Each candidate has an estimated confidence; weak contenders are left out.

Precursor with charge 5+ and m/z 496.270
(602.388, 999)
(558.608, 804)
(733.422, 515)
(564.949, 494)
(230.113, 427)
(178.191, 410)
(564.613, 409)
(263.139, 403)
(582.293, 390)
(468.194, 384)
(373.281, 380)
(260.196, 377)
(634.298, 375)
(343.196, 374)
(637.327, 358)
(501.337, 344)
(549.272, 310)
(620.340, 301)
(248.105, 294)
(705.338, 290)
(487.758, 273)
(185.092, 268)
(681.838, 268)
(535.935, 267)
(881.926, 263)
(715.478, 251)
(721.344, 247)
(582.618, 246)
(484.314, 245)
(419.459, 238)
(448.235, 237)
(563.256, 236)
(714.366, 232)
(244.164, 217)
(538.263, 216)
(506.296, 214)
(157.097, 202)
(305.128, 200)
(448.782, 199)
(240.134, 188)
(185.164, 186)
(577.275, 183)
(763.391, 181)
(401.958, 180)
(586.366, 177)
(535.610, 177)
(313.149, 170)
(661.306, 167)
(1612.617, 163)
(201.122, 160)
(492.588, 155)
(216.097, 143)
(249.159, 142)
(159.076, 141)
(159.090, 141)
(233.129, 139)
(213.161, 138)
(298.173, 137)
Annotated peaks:
a2 157.097
b2 185.092
y2 260.196
b3 313.149
int(LTQ) 343.196
y3 373.281
y4-NH3 484.314
b13 3+ 492.588
y4 501.337
b14 3+ 535.610
b10 2+ 549.272
b15 3+ 564.613
b15 3+ isotope 564.949
y5 602.388
y6 715.478
b16 2+ 881.926
ID: PSQPTHVNVHIHQESALTQLLK
Probability: 0.98
Could also be: none
Modified residues: none
Formula: C109H177N33O33
Calculated monoisotopic mass: 2476.3187 Da
Intensity explained: 33%
Bonds covered: 11 of 21
Species: Homo sapiens
Observed mass: 2476.314 Da
Residues whose order the peaks leave open: P1-S2, P4-H10, I11-Q13, L21-K22

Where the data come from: The sample analysed here came from Homo sapiens. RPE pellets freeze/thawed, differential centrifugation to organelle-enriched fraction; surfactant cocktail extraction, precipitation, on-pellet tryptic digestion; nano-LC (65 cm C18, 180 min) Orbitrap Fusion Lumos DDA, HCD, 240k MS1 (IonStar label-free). The digesting enzyme was trypsin. The instrument was Orbitrap Fusion Lumos.